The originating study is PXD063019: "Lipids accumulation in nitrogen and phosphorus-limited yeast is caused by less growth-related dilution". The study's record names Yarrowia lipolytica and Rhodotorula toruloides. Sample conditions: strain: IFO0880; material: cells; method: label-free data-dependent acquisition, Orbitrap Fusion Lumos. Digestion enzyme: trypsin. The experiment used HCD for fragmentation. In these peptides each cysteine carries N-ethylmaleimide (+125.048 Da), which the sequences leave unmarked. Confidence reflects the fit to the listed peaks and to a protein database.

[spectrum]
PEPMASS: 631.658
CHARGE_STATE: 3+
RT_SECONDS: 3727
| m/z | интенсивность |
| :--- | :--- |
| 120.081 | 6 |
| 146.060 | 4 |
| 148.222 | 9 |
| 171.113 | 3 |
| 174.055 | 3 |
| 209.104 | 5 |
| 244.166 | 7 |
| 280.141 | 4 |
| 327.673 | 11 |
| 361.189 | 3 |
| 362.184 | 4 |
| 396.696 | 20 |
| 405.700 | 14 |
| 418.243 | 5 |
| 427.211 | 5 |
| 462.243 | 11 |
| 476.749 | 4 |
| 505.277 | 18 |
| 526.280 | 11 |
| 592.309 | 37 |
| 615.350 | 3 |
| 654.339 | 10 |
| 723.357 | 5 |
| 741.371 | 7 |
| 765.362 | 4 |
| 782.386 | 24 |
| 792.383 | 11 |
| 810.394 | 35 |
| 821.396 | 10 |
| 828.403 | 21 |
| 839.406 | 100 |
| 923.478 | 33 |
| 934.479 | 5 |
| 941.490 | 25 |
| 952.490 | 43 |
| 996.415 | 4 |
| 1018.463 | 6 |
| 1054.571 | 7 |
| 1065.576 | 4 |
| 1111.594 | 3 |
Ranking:
#1 AHAFVQSSIIGW[+3.9949]SSSVGR - 90%
PTMs: oxidation to kynurenine on W12
Formula: C83H129N25O26
Intensity explained: 88%
Backbone bonds with an ion: 13 of 17
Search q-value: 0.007
Protein match: mannose-1-phosphate guanylyltransferase (FGENESH: predicted gene_6.417, A0A061AYE4)
Measured neutral mass: 1891.952 Da
Fragment ions: y4 at 418.243, y5 at 505.277, y6 at 592.309, y7 at 782.386, y8 at 839.406, y9 at 952.490, y9^2+ at 476.749, y10 at 1065.576, b2 at 209.104, b3 at 280.141, b4 at 427.211, b5 at 526.280, b6 at 654.339, b6^2+ at 327.673, b7 at 741.371, b8 at 828.403, b9 at 941.490, b10 at 1054.571, b11 at 1111.594, y7-17 at 765.362, y8-18 at 821.396, y9-18 at 934.479, b7-18 at 723.357, b7-18^2+ at 362.184, b8-18 at 810.394, b8-18^2+ at 405.700, b9-18 at 923.478, b9-18^2+ at 462.243, internal IG at 171.113, internal IGW[+3.9949] at 361.189, imm(F) at 120.081